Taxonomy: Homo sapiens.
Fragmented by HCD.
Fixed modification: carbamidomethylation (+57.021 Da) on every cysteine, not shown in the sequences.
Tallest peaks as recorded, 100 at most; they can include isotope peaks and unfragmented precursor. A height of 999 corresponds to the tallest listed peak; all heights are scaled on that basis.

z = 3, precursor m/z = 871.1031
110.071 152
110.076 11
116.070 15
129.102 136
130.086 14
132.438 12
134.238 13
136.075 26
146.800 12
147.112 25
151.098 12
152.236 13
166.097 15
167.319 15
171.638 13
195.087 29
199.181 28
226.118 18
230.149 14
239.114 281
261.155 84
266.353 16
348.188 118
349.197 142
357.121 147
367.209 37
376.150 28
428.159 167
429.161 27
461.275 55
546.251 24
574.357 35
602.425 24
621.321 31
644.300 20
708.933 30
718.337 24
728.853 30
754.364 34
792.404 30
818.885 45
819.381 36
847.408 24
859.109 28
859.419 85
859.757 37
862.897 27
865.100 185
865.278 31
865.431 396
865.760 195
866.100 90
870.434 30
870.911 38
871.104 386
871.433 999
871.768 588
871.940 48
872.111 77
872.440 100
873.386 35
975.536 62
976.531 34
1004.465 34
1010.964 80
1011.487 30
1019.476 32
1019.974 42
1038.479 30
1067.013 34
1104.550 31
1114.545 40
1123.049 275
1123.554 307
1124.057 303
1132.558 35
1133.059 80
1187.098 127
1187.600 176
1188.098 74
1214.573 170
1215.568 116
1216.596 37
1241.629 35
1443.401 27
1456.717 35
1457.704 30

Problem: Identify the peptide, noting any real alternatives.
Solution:
1. HTKPFLQTSDSQHEWSQLLSNK - 99%

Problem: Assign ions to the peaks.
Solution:
147.112,y1
261.155,y2
348.188,y3
461.275,y4
574.357,y5
975.536,y8
1241.629,y10
621.321,y10^2
1456.717,y12
1123.049,y19^2
1187.098,y20^2
239.114,b2
367.209,b3
754.364,b13^2
818.885,b14^2
1019.476,b17^2
1132.558,b19^2
129.102,y1-H2O
130.086,y1-NH3
1114.545,y19-NH3^2
349.197,b3-H2O
1010.964,b17-NH3^2
1067.013,b18-H2O^2
865.100,p-H2O^3
865.431,p-NH3^3
871.104,p^3
230.149,int. TK
110.071,H immonium
819.381,b14^2 isotope
865.760,p-NH3^3 isotope
866.100,p-NH3^3 2nd isotope
871.433,p^3 isotope
871.768,p^3 2nd isotope
976.531,y8 isotope
1019.974,b17^2 isotope
1123.554,y19^2 isotope
1124.057,y19^2 2nd isotope
1133.059,b19^2 isotope
1187.600,y20^2 isotope
1188.098,y20^2 2nd isotope

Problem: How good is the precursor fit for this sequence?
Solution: Expected m/z 871.1015; deviation +1.8 ppm.

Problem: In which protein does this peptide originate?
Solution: Kinesin-like protein KIF6 (KIF6, Q6ZMV9), residues 705 to 726.

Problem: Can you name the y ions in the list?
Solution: y1, y2, y3, y4, y5, y8, y10, y12, y19 and y20.